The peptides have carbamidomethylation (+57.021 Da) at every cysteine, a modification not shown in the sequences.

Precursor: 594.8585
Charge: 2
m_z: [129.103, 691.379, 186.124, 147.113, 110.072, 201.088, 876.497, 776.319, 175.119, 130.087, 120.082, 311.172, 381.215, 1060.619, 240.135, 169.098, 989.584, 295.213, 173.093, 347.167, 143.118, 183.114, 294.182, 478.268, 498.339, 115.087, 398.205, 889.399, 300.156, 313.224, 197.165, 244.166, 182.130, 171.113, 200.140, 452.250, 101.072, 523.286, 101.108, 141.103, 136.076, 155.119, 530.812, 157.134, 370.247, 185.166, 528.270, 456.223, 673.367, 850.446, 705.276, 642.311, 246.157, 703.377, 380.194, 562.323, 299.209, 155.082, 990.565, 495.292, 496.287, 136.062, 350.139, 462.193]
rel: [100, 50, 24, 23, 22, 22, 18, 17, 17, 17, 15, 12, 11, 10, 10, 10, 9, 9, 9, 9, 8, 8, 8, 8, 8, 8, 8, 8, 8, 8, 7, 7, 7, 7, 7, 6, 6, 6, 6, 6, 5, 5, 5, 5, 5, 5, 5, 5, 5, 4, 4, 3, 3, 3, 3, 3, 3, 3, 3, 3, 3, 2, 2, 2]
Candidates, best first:
1) KALGKPAAASFK (secure)
Modified residues: none | Explained intensity: 58% | Backbone bonds with an ion: 10 of 11 | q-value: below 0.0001 | Protein match: Bifunctional purine biosynthesis protein (ad-5, Q7SDI1) | Location: 254-265 | Measured neutral mass: 1187.702 Da | Stretches of unproven order: P6-A7
What each peak is:
a1: 101.108
Imm-F: 120.082
y1-H2O: 129.103
y1-NH3: 130.087
y1: 147.113
b2-H2O: 182.130
b2-NH3: 183.114
b2: 200.140
internal-PAA: 240.135
y2: 294.182
b3-H2O: 295.213
internal-LGK: 299.209
internal-PAAA: 311.172
b3: 313.224
b4: 370.247
y3: 381.215
internal-PAAAS: 398.205
y4: 452.250
y10++: 495.292
b5: 498.339
y5: 523.286
y11++: 530.812
y7-H2O: 673.367
y7: 691.379
y9: 876.497
y10: 989.584
y11: 1060.619

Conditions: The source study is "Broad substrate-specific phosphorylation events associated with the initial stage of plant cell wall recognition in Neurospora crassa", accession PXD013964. Origin (species): Neurospora crassa. Conditions of this sample: strain: FGSC 2489; genotype: wild type; medium: Vogel's salts, pre-grown on 2% sucrose; treatment: D-xylose; dose: 2 mM; time: 2 minute. The protease here was trypsin. Acquisition was done on Q Exactive.